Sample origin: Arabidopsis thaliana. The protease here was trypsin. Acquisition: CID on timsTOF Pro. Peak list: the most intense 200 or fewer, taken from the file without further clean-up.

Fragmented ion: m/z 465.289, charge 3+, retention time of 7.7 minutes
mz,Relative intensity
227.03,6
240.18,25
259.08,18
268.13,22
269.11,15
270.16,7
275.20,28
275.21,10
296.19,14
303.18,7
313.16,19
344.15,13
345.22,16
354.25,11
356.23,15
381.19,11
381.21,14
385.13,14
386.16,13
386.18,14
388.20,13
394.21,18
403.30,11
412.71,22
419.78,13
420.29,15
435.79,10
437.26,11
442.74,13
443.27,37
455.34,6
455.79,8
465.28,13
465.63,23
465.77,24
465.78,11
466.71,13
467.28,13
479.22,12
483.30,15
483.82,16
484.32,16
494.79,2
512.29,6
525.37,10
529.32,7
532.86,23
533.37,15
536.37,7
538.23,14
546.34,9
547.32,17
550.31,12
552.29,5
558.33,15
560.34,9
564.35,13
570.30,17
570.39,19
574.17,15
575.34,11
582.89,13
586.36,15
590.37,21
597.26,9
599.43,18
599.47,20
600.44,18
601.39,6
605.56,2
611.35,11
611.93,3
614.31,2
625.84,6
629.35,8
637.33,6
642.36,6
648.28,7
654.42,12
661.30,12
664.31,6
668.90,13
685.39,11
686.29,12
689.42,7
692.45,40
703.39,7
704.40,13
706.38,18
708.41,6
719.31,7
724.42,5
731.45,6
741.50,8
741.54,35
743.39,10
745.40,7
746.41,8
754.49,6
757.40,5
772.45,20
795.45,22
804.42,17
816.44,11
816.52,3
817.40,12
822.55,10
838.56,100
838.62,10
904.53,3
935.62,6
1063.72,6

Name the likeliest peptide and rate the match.
SAATPKPAAPVKKK [0.99]

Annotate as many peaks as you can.
y2 275.21
b4-H2O 313.16
y3 403.30
y8²⁺ 419.78
y9²⁺ 483.82
y9²⁺ 13C 484.32
y11²⁺ 582.89
y5 599.43
b8-H2O 706.38
b8 724.42
y7 741.50
b9 795.45
y8 838.56
y10 1063.72

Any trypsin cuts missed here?
The enzyme failed to cut after K12 and K13, giving a count of 2.

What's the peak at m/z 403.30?
m/z: 403.30 | Ion: y3 | Description: the last 3 residues (KKK), charge 1+